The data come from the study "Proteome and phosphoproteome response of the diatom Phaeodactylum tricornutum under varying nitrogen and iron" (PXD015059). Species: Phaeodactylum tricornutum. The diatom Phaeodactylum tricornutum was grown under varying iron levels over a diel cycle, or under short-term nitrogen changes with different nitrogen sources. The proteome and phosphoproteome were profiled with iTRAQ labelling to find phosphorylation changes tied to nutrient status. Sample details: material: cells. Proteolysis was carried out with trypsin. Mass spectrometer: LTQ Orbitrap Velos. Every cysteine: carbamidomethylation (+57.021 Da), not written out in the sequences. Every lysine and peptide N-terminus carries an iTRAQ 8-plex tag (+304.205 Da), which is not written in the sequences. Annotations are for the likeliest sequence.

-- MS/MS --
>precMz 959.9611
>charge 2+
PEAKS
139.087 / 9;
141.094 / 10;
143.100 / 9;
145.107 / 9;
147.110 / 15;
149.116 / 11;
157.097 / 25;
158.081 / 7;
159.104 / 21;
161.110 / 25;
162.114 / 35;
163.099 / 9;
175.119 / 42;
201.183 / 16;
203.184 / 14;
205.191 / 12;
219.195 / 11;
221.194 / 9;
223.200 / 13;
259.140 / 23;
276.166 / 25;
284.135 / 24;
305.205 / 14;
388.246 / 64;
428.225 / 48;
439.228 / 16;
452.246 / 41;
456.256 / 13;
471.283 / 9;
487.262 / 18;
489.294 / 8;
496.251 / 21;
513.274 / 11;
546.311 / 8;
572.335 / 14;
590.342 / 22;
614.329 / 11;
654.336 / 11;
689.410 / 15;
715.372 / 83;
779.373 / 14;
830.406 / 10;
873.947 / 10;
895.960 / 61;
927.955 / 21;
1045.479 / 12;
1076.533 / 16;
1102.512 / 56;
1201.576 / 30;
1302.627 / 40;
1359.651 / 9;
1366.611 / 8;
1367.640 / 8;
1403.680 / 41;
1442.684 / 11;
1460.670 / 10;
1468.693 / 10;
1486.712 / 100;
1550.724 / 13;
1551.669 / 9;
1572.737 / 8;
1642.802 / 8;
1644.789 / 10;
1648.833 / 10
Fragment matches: 175.119 y1 | 259.140 y2-NH3 | 276.166 y2 | 452.246 b1 | 456.256 y4-CH4SO | 489.294 b2-CH4SO | 513.274 y5-CH4SO | 590.342 b3-CH4SO | 654.336 b3 | 689.410 b4-CH4SO | 715.372 y7-CH4SO | 779.373 y7 | 927.955 prec-CH4SO^2 | 1102.512 y11-CH4SO | 1201.576 y12-CH4SO | 1302.627 y13-CH4SO | 1366.611 y13 | 1403.680 y14-CH4SO
ID: M[Oxidation]TTVGSQDTTGPM[Oxidation]TR (90%)
Modified residues: oxidation on M1 and oxidation on M13
Formula: C69[13C]7H131N22[15N]O30S2
Precursor error: -0.1 ppm
Share of listed intensity explained: 38%
Backbone bonds with an ion: 6 of 14
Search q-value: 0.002
Source protein: Aconitate hydratase B (PHATRDRAFT_26290, B7FUR4)
Location: 521-535
Measured neutral mass: 1917.908 Da
Residues the ladder does not order: V4-D8, T9-M13